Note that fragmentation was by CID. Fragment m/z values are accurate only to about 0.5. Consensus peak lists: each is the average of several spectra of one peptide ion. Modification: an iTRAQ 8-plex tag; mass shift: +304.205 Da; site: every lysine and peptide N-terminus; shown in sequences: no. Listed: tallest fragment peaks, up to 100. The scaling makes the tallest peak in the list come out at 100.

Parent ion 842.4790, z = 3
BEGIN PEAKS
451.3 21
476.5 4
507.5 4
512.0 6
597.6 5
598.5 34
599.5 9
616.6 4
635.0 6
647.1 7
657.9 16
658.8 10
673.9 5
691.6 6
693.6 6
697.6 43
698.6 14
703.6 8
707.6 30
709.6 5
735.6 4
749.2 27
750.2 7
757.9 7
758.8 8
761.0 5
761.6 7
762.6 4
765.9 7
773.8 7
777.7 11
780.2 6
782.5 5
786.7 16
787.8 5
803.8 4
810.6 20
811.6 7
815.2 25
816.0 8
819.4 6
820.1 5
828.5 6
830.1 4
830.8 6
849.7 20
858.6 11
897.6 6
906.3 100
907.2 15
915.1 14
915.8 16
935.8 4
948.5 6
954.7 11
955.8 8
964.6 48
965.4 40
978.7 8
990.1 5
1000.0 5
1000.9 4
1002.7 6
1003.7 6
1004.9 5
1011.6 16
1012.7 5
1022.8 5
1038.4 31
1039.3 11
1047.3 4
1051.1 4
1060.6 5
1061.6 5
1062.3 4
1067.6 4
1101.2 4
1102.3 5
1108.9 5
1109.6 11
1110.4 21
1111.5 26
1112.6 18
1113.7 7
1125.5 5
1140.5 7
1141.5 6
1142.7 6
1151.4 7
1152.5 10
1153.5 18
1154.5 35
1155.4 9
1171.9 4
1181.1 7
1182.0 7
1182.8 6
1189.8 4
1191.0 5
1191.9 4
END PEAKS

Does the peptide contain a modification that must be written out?
None.

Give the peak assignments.
- 451.3: y1
- 598.5: y2
- 599.5: y2+i
- 616.6: b3
- 657.9: b9²⁺
- 697.6: y3
- 698.6: y3+i
- 707.6: b10²⁺
- 749.2: b11-H2O²⁺
- 777.7: b12-H2O²⁺
- 786.7: b12²⁺
- 810.6: y4 or b5
- 815.2: b13²⁺
- 849.7: b14-H2O²⁺ or y13-H2O²⁺
- 858.6: y13²⁺ or b14²⁺
- 897.6: y5
- 906.3: b15-H2O²⁺
- 915.1: b15²⁺
- 954.7: y6
- 964.6: b16²⁺
- 1011.6: y7
- 1012.7: y7+i
- 1038.4: b17²⁺

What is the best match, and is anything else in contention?
VLVGHPDYEVTGGSIVFK
Match probability: 99%
Could also be: none close

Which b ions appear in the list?
b3, b9, b10, b12, b13, b15, b16 and b17.

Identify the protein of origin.
ABC transporter I family member 6, chloroplastic (ABCI6, Q9CAF5), residues 138 to 155.